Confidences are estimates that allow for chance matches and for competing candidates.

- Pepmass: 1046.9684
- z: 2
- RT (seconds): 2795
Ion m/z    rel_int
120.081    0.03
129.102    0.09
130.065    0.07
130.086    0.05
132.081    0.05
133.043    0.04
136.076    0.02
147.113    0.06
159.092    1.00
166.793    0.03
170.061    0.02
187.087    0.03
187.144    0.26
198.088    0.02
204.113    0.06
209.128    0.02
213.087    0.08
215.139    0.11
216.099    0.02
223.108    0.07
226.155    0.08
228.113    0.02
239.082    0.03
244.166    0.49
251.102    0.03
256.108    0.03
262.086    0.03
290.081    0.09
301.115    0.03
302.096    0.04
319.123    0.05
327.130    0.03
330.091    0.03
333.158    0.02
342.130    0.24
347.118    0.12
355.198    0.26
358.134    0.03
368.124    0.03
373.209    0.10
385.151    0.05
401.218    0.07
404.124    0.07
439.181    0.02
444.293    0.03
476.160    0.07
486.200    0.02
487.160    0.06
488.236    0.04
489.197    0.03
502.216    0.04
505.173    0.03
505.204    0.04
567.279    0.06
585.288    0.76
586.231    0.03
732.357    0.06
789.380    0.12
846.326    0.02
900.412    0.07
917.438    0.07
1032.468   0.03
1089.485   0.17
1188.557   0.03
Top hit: TLWC(cam)ENTVGDQGFPDEPK [99%]
PTMs: carbamidomethylation on C4; Theoretical neutral mass: 2091.9208 Da; Precursor error: +0.7 ppm; Share of listed intensity explained: 84%; Protein match: Neutrophil cytosol factor 2 (NCF2, P19878); Position in protein: 423-440; Protein's organism: Homo sapiens; Measured neutral mass: 2091.922 Da; Order not fixed by the main ion series: T1-L2, C4-T7
Peak labels: [(120.08, "immonium F"), (129.10, "y1-H2O"), (130.09, "y1-NH3"), (133.04, "immonium C(cam)"), (147.11, "y1"), (159.09, "immonium W"), (187.14, "a2"), (198.09, "internal-NT-H2O"), (213.09, "internal-PD"), (215.14, "b2"), (216.10, "internal-NT"), (226.16, "y2-H2O"), (244.17, "y2"), (262.09, "internal-C(cam)E-CO"), (290.08, "internal-C(cam)E"), (301.12, "internal-GDQ"), (319.12, "internal-WC(cam)-CO"), (333.16, "internal-QGF"), (342.13, "internal-PDE"), (347.12, "internal-WC(cam)"), (355.20, "y3-H2O"), (358.13, "internal-GDQG"), (373.21, "y3"), (401.22, "b3"), (404.12, "internal-C(cam)EN"), (439.18, "internal-PDEP"), (476.16, "internal-WC(cam)E"), (488.24, "y4"), (489.20, "internal-FPDE"), (505.17, "internal-C(cam)ENT"), (567.28, "y5-H2O"), (585.29, "y5"), (732.36, "y6"), (789.38, "y7"), (900.41, "y8-NH3"), (917.44, "y8"), (1032.47, "y9"), (1089.49, "y10"), (1188.56, "y11")]

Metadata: The sample was taken from Homo sapiens. Conditions of this sample: clinical group: histologically normal; time: adult; material: monocytes; extract: basic reversed-phase peptide fractionation; method: basic reversed-phase fractionation, LTQ Orbitrap Velos; fraction: 15. Tandem mass spectra were obtained by HCD.